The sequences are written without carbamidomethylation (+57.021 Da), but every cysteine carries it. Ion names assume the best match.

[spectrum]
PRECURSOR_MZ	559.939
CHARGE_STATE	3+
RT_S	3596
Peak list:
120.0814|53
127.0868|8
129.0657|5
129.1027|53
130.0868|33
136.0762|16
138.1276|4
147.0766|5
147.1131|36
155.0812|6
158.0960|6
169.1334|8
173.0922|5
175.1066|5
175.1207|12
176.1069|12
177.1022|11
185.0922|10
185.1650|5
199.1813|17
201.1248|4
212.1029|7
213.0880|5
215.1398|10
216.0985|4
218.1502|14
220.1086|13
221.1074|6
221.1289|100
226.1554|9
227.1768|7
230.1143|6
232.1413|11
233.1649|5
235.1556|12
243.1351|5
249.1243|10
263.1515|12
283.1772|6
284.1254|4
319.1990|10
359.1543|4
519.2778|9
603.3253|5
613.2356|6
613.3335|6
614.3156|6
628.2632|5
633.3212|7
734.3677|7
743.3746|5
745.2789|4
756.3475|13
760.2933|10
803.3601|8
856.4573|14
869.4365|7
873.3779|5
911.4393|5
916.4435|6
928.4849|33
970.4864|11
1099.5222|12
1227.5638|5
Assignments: no assignments
Candidate sequences: no peptide assigned
Observed mass: 1676.795 Da

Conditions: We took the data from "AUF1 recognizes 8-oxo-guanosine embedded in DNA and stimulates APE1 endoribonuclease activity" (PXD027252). The biological material was derived from Homo sapiens. The digesting enzyme was trypsin. Instrument: Q Exactive; fragmentation: HCD.